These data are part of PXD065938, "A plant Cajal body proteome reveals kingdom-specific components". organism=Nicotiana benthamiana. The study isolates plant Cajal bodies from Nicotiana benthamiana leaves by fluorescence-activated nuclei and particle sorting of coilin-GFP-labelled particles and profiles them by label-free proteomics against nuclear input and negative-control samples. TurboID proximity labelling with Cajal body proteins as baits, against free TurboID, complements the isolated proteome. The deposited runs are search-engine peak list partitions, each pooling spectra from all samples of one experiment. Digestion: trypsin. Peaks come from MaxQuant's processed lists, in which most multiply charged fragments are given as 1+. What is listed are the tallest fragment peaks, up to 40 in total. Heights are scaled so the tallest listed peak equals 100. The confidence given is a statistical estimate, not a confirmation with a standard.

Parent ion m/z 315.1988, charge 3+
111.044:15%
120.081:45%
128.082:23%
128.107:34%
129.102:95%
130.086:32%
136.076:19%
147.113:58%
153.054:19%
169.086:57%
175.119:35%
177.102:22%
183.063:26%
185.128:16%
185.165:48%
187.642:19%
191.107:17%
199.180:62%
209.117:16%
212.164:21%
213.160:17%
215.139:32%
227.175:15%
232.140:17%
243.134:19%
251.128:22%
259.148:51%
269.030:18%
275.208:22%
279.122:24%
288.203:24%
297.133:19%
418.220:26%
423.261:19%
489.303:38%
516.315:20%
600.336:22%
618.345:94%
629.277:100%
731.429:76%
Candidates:
1. VLLEDVKK [0.99]
Modifications: none
Calculated mass: 942.5750 Da
Error: -0.4 ppm
Cleavages seen: 6 of 7
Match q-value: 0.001
Residues the ladder does not order: V1-L2
Assignments: 129.102 is y1-18; 618.345 is y5; 731.429 is y6; 147.113 is y1; 185.165 is a2; 489.303 is y4; 130.086 is y1-17; 275.208 is y2; 600.336 is y5-18; 187.642 is y3^2; 213.160 is b2